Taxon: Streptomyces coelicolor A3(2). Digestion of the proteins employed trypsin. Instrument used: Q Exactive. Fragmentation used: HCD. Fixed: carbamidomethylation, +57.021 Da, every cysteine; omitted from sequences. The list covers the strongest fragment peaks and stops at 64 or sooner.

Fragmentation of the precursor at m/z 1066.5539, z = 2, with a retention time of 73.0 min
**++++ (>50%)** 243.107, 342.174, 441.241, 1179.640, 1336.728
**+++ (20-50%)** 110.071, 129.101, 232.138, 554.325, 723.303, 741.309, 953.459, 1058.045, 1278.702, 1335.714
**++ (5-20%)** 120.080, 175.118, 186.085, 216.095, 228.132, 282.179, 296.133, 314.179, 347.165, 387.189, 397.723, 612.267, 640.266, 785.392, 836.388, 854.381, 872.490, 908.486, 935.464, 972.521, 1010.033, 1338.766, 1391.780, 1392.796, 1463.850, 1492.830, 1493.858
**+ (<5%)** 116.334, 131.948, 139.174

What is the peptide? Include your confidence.
SQETGHTIVPLALYFKDGR [99%]

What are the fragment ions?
[(110.071, "immonium H"), (120.080, "immonium F"), (175.118, "y1"), (216.095, "b2"), (232.138, "y2"), (282.179, "internal PLA"), (296.133, "internal TGH"), (347.165, "y3"), (612.267, "a6"), (640.266, "b6"), (723.303, "b7-H2O"), (741.309, "b7"), (785.392, "y6"), (836.388, "b8-H2O"), (854.381, "b8"), (935.464, "b9-H2O"), (953.459, "b9"), (1058.045, "precursor-NH3(2+)"), (1179.640, "y10"), (1278.702, "y11"), (1391.780, "y12"), (1492.830, "y13")]